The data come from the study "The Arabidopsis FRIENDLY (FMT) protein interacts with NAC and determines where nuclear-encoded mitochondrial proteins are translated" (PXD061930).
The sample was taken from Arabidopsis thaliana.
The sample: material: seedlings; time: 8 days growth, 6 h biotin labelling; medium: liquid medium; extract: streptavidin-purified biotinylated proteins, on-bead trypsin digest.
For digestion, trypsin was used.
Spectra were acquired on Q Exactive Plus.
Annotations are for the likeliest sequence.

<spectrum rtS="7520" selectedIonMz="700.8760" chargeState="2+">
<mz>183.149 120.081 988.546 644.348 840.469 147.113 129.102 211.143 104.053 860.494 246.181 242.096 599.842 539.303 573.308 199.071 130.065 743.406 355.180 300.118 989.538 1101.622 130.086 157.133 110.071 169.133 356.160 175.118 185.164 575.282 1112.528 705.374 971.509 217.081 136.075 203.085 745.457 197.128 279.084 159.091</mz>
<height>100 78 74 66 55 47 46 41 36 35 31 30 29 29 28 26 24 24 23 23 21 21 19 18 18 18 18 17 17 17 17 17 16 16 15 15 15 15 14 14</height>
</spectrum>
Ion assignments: 988.546 = y8+, 147.113 = y1+, 129.102 = y1-H2O+, 860.494 = y7+, 246.181 = y2+, 599.842 = y10++, 300.118 = b3+, 1101.622 = y9+, 130.086 = y1-NH3+, 971.509 = y8-NH3+, 745.457 = y6+, 159.091 = immonium W
Match: SDPIQDWTLVVK
Confidence: 0.99
PTMs: none
Formula: C64H101N15O20
Precursor mass error: +1.9 ppm
Cleavages seen: 7 of 11
Residues whose order the peaks leave open: S1-D2, W7-V10